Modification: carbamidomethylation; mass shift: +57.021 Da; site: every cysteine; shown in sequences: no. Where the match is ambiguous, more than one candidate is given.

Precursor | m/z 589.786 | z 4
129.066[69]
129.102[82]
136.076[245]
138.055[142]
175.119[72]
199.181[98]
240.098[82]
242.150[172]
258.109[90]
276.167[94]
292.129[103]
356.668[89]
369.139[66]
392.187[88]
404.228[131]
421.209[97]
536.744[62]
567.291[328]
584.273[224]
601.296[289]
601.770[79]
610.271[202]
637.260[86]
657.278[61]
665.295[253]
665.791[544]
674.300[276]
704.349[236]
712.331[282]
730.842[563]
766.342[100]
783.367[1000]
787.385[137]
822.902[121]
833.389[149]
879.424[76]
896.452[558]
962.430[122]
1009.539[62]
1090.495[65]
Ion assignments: 175.119: y1 +R; 276.167: y2 +T; 404.228: y3 +Q; 567.291: y4 +Y; 704.349: y5 +H; 833.389: y6 +E; 962.430: y7 +E; 1090.495: y8 +Q; 610.271: y9^2 +E; 674.300: y10^2 +Q; 730.842: y11^2 +L; 787.385: y12^2 +L; 822.902: y13^2 +A; 421.209: b3 +KEY; 584.273: b4 +Y; 712.331: b5 +Q; 356.668: b5^2; 783.367: b6 +A; 392.187: b6^2; 896.452: b7 +L; 1009.539: b8 +L; 536.744: y8-H2O^2; 665.295: y10-H2O^2; 665.791: y10-NH3^2; 766.342: b6-NH3; 879.424: b7-NH3; 240.098: int. QE-H2O; 242.150: int. LQ; 258.109: int. QE; 292.129: int. YQ; 136.076: immonium Y
ID: KEYYQALLQEQEEHYQTR
Confidence: secure
Could also be: n/a
Mods: none
Share of listed intensity explained: 87%
Bonds covered: 15 of 17
Protein: Chondroitin sulfate N-acetylgalactosaminyltransferase 2 (CSGALNACT2, Q8N6G5)
Location: 54-71

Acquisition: The sample comes from Homo sapiens. Acquired with HCD fragmentation.